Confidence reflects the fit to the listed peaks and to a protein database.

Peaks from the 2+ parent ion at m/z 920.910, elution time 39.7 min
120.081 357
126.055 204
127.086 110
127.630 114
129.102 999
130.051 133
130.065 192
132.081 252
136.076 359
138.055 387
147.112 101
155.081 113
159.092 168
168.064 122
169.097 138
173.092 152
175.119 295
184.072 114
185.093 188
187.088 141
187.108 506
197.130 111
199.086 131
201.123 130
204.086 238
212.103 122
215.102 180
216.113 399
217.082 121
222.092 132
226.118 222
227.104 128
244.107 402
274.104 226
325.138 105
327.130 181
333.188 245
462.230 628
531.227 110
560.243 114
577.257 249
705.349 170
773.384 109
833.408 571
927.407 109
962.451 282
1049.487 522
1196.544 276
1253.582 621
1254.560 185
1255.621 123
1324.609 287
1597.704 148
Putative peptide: GWGDTAGFSEGAKDEASR 0.99
Formula: C77H113N23O30
Monoisotopic mass: 1839.8024 Da
Share of listed intensity explained: 49%
Bonds covered: 12 of 17
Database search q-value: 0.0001
Observed mass: 1839.805 Da
Peak assignments:
- 120.08: imm. F
- 155.08: internal TA-18
- 159.09: imm. W
- 173.09: internal TA
- 175.12: y1
- 216.11: a2
- 217.08: internal DT
- 244.11: b2
- 274.10: internal GDT
- 333.19: y3
- 462.23: y4
- 577.26: y5
- 705.35: y6
- 833.41: y8
- 962.45: y9
- 1049.49: y10
- 1196.54: y11
- 1253.58: y12
- 1324.61: y13
- 1597.70: y16

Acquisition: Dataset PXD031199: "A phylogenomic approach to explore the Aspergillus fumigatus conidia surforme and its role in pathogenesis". Sample conditions: material: conidial surface peptides (trypsin shaving); medium: potato dextrose agar. The proteins underwent trypsin digestion. The measurements were made on Q Exactive HF.